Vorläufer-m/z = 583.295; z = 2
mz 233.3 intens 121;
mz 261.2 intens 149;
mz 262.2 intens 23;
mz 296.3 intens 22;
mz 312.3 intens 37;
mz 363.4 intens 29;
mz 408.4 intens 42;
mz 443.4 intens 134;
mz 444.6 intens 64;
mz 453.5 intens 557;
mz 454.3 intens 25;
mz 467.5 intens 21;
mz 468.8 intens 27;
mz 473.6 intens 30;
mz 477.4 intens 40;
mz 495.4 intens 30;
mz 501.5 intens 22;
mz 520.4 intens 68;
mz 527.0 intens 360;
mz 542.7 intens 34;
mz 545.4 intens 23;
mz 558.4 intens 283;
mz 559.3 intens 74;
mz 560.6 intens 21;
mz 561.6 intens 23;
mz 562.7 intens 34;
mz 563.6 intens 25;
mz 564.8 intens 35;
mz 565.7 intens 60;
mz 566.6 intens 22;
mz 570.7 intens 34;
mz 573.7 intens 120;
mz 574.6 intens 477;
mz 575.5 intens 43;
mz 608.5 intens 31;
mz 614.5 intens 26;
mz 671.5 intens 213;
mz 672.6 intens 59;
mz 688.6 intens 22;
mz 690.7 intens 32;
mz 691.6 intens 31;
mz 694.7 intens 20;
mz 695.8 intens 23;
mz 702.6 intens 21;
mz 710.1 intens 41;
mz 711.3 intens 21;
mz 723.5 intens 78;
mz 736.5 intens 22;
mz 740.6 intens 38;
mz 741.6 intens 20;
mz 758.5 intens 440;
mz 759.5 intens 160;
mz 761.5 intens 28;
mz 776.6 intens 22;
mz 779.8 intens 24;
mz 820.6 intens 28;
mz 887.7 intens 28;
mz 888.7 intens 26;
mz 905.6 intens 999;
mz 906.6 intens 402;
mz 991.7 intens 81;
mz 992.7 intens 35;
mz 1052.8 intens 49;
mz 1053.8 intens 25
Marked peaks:
312.3	y2
443.4	y3
558.4	y4
671.5	y5
758.5	y6
905.6	y7
453.5	y7^2
1052.8	y8
527.0	y8^2
261.2	b2
408.4	b3
495.4	b4
608.5	b5
723.5	b6
991.7	b8
887.7	y7-H2O
477.4	b4-H2O
233.3	a2
574.6	prec-H2O^2
559.3	y4 M+1
672.6	y5 M+1
759.5	y6 M+1
906.6	y7 M+1
992.7	b8 M+1
1053.8	y8 M+1
Interpretation: IFFSLDMHR, probability 0.99
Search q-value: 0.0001; Precursor neutral mass: 1164.575 Da

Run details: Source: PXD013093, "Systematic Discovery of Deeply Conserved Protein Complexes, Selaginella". Sample: Selaginella moellendorffii. Sample details: run type: fraction series; material: green tissue; extract: native protein extract, size exclusion chromatography; fraction: SEC fraction 26. The enzyme used for digestion was trypsin. Recorded on Orbitrap Fusion Lumos. MS2 resolution: low (0.5 m/z tolerance).